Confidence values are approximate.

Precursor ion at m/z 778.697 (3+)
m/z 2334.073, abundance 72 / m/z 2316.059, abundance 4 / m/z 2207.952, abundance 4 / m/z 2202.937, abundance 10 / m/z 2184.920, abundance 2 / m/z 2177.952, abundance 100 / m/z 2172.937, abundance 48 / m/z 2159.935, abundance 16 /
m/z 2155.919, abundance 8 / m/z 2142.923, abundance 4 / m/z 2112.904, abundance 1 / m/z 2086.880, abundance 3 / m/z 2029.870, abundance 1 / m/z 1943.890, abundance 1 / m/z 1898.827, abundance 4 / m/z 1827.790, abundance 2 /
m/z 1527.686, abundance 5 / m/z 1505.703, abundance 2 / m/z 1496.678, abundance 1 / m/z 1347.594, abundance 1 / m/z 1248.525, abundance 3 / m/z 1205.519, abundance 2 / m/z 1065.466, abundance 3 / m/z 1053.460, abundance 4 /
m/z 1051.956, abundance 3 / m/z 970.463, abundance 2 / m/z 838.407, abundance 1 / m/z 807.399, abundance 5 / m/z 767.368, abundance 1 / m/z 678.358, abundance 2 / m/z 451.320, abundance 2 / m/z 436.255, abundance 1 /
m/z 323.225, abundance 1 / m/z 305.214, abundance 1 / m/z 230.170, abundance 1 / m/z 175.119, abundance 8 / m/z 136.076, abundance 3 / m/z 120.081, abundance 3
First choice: no reliable match

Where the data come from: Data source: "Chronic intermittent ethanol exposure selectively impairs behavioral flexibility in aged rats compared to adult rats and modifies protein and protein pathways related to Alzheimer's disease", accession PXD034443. The biological material was derived from Rattus norvegicus. Experimental condition: material: hippocampus; time: young adult (8 weeks old at start); tmt mix: ethanol gavage and water gavage rats; fraction: 24. Proteolytic enzyme: trypsin. The spectra were recorded on Q Exactive HF.